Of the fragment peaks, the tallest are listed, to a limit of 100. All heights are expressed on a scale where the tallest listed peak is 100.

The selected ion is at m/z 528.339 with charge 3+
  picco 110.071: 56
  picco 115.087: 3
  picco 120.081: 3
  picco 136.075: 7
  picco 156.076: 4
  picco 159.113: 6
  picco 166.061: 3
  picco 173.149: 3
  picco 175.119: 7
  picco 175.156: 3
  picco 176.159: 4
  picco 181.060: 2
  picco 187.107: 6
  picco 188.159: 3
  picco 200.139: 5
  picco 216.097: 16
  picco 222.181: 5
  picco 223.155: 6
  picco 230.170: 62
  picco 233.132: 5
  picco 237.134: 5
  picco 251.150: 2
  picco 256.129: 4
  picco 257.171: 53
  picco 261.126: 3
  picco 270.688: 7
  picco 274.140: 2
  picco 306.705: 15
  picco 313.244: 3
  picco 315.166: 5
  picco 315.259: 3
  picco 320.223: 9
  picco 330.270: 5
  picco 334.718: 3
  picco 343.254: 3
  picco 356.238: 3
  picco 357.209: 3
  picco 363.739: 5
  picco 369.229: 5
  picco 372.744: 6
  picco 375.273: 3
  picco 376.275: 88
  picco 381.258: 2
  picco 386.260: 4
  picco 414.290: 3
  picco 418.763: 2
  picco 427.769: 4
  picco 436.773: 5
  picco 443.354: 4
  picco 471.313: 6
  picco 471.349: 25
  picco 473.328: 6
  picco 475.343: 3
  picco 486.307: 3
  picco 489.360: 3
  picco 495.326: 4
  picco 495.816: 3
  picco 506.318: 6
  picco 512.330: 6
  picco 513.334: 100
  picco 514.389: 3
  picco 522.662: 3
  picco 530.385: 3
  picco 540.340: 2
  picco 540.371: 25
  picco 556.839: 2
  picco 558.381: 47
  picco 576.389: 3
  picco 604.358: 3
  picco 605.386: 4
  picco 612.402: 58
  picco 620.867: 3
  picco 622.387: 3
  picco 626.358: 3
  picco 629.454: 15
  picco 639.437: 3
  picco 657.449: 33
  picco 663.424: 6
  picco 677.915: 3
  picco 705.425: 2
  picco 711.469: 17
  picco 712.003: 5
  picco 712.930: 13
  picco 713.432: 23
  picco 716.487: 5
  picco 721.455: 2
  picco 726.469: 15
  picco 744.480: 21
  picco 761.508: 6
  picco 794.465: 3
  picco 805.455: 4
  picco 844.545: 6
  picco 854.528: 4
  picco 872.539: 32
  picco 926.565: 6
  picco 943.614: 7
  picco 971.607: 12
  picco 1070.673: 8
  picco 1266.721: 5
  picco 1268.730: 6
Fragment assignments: {"376.275": "y1", "513.334": "y2", "257.171": "y2++", "612.402": "y3", "306.705": "y3++", "711.469": "y4", "356.238": "y4++", "926.565": "y6", "556.839": "y8++", "471.349": "b2", "558.381": "b3", "657.449": "b4", "744.480": "b5", "372.744": "b5++", "872.539": "b6", "436.773": "b6++", "971.607": "b7", "486.307": "b7++", "1070.673": "b8", "495.326": "y2-H2O", "540.371": "b3-H2O", "270.688": "b3-H2O++", "639.437": "b4-H2O", "320.223": "b4-H2O++", "726.469": "b5-H2O", "363.739": "b5-H2O++", "854.528": "b6-H2O", "427.769": "b6-H2O++", "330.270": "a1", "443.354": "a2", "530.385": "a3", "629.454": "a4", "716.487": "a5", "844.545": "a6", "943.614": "a7", "522.662": "parent-NH3+++", "159.113": "int. SV-CO", "187.107": "int. SV", "216.097": "int. SQ", "237.134": "int. VH", "256.129": "int. SVS-H2O", "274.140": "int. SVS", "315.166": "int. VSQ", "110.071": "imm. H", "230.170": "cleaved tag"}
Putative peptide: K(tmt)LSVSQVVHK(tmt) [90%]
Modifications: a TMT 6/10/11-plex tag on K1 and a TMT 6/10/11-plex tag on K10 | Monoisotopic mass: 1581.9972 Da | Intensity explained: 78% | Bonds covered: 8 of 9 | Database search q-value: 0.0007 | Taxon: Mus musculus | Residues whose order the peaks leave open: K1-L2

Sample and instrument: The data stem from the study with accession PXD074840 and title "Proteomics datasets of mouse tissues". The biological material was derived from Mus musculus. The sample: strain: C57BL/6N; sex: male and female mixed in TMT set. The digestion used trypsin. Acquisition: HCD on Orbitrap Exploris 240.